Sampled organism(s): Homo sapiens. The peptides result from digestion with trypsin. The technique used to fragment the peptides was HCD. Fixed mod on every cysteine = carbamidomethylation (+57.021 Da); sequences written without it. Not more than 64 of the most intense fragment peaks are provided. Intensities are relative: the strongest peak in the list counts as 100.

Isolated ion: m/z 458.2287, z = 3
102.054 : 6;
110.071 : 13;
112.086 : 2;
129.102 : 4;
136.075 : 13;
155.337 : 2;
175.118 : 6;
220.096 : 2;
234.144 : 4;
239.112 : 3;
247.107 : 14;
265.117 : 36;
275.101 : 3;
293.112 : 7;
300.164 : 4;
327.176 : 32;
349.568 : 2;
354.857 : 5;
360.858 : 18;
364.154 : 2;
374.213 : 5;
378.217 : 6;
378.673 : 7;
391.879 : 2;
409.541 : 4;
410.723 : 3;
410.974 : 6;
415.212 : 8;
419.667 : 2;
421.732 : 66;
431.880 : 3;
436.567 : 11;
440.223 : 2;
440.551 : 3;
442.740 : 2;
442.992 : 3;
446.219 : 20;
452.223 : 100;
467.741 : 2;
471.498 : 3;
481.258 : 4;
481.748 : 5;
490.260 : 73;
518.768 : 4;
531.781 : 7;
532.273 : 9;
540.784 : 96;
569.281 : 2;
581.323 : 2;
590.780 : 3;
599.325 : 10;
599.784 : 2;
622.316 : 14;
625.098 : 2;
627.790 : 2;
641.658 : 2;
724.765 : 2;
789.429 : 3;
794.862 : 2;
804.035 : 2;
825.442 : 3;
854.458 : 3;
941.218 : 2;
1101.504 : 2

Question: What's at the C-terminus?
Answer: It is arginine (R).

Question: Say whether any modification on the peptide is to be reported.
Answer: No modification to report.

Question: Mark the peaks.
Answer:
a1 102.054
immonium H 110.071
immonium R-NH3 112.086
immonium Y 136.075
y1 175.118
internal TH 239.112
a2 265.117
b2-H2O 275.101
b2 293.112
y5(2+) 300.164
y8(3+) 327.176
y9(3+) 360.858
y3 374.213
y6(2+) 378.217
b6-H2O(2+) 378.673
y10(3+) 415.212
y7(2+) 421.732
prec-H2O(3+) 452.223
y8-H2O(2+) 481.258
y8-NH3(2+) 481.748
y8(2+) 490.260
y9-H2O(2+) 531.781
y9-NH3(2+) 532.273
y9(2+) 540.784
b10-H2O(2+) 590.780
y5 599.325
b10(2+) 599.784
y10(2+) 622.316

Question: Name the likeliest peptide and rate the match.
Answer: EYTHSRPQAQR
Certainty: 0.99
Other possibilities: none